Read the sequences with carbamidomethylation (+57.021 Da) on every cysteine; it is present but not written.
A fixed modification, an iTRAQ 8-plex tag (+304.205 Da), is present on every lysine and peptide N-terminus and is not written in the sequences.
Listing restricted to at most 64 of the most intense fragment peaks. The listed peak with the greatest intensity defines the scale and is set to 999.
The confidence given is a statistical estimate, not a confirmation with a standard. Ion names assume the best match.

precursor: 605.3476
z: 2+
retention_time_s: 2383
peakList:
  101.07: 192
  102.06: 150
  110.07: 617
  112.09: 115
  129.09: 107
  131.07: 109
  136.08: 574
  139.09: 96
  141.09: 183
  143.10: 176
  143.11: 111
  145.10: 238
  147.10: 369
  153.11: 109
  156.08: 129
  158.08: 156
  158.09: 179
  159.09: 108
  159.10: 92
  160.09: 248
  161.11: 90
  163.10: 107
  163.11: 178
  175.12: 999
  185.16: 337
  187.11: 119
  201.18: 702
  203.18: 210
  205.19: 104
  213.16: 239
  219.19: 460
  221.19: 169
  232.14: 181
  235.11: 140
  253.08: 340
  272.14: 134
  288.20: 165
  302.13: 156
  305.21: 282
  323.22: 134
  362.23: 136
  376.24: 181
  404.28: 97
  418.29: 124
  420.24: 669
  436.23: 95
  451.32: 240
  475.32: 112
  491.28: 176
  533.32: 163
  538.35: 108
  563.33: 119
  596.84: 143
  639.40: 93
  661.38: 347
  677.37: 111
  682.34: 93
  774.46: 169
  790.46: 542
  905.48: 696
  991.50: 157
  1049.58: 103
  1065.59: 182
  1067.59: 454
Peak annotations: 101.07 is imm(Q), 112.09 is imm(R-NH3), 158.09 is y1-NH3, 175.12 is y1, 272.14 is y2-NH3, 420.24 is b1, 436.23 is y3, 533.32 is b2, 596.84 is p-NH3++, 661.38 is b3, 677.37 is y5, 774.46 is b4, 790.46 is y6
Sequence: DLQLFNR (95%)
Modifications: only the fixed ones | Formula: C47[13C]7H88N15[15N]O15 | Calculated mass: 1208.6820 Da | Mass error: -1.1 ppm | Matched intensity: 26% | From protein: Putative spectrin beta chain, non-erythrocytic 2 isoform X3 (C7M84_025115, A0A423TZ36) | Species: Penaeus vannamei | Residues whose order the peaks leave open: F5-N6

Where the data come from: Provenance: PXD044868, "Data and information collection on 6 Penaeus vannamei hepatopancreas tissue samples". The biological source of the sample is Penaeus vannamei. Recorded for this sample: material: hepatopancreas; treatment: white spot syndrome virus infection; time: 12 h post infection. Proteins were digested with trypsin. Run on Q Exactive HF.